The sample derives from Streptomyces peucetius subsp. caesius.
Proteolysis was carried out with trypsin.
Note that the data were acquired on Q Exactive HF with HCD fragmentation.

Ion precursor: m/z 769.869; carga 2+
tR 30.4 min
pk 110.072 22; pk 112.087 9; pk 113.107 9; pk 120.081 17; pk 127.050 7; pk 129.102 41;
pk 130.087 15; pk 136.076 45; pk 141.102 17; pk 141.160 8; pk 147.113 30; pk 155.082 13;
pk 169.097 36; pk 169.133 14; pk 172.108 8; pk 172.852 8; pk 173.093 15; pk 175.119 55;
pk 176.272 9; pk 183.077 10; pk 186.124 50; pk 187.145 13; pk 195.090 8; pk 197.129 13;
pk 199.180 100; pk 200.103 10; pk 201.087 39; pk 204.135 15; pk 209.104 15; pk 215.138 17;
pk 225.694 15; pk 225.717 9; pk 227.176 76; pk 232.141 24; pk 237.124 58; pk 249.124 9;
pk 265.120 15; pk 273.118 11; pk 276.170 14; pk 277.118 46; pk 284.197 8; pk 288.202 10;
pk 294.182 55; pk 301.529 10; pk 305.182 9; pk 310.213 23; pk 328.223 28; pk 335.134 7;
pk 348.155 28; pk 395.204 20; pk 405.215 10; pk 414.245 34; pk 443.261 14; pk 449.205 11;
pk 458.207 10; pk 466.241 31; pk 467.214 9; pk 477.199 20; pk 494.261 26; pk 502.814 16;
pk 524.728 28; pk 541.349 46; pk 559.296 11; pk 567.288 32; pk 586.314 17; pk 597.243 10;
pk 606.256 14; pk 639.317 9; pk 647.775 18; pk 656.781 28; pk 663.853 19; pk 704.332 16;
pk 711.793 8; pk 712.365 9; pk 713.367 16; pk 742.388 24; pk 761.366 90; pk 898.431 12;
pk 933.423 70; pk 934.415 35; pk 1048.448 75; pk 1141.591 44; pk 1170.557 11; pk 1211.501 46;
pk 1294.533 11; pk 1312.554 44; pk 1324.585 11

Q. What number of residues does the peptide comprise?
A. 14 residues.

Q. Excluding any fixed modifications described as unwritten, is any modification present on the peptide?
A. No modification to report.

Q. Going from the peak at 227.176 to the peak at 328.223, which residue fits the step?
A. For a gap of 101.047, the match is threonine (T), with residue mass 101.048.

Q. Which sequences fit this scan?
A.
* LLTYDGDGHTAYGR	99%

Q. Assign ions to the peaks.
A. y1 (175.119), y2 (232.141), y3 (395.204), y4 (466.241), y5 (567.288), y7 (761.366), y9 (933.423), y9++ (467.214), y10 (1048.448), y10++ (524.728), y11 (1211.501), y11++ (606.256), y12 (1312.554), y12++ (656.781), b2 (227.176), b3 (328.223), y9-H2O++ (458.207), y12-H2O++ (647.775), b3-H2O (310.213), a2 (199.180), internal TA-H2O (155.082), internal TA (173.093), internal LT-CO (187.145), internal LT-H2O (197.129), internal LT (215.138), internal TY-CO (237.124), internal TY (265.120), imm H (110.072), imm R-NH3 (112.087), imm Y (136.076)

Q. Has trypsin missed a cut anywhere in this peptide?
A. No site was missed.

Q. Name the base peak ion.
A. You are looking at a2 at m/z 199.180, which corresponds to the first 2 residues (LL), charge 1+, minus CO.